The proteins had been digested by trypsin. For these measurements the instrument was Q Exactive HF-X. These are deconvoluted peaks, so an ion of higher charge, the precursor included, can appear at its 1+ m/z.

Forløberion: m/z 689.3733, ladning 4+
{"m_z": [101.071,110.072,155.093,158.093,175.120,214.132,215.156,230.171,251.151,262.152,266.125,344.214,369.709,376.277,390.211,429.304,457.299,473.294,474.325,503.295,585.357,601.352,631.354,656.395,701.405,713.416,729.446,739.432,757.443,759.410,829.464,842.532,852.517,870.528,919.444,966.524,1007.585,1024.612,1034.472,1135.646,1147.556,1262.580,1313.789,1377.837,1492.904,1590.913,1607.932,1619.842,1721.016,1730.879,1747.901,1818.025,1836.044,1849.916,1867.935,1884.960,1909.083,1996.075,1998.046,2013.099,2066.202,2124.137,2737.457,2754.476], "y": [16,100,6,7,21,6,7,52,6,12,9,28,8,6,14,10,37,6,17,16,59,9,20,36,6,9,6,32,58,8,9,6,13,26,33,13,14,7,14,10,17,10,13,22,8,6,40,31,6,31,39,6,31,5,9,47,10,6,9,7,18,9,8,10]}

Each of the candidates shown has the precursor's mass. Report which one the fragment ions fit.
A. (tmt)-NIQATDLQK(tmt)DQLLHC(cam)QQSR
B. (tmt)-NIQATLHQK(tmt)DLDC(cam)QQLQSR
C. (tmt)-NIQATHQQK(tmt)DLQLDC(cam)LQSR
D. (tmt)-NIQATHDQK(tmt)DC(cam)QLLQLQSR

(B)
Count of matched b and y ions: 9 for A, 28 for B, 10 for C and 12 for D.

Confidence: near certain
Annotation: 175.120 y1 | 262.152 y2 | 390.211 y3 | 503.295 y4 | 631.354 y5 | 759.410 y6 | 919.444 y7 | 1034.472 y8 | 1147.556 y9 | 1262.580 y10 | 1619.842 y11 | 1747.901 y12 | 1884.960 y13 | 1998.046 y14 | 344.214 b1 | 457.299 b2 | 585.357 b3 | 656.395 b4 | 757.443 b5 | 870.528 b6 | 1007.585 b7 | 1135.646 b8 | 1492.904 b9 | 1607.932 b10 | 1721.016 b11 | 1836.044 b12 | 1996.075 b13 | 2124.137 b14 | 158.093 y1-NH3 | 1730.879 y12-NH3 | 1867.935 y13-NH3 | 739.432 b5-H2O | 852.517 b6-H2O | 1590.913 b10-NH3 | 1818.025 b12-H2O | 429.304 a2 | 729.446 a5 | 842.532 a6 | 2754.476 parent | 251.151 internal LH | 266.125 internal HQ | 473.294 internal K(tmt)D | 601.352 internal QK(tmt)D | 701.405 internal K(tmt)DLD | 101.071 Imm-Q | 110.072 Imm-H | 230.171 cleaved tag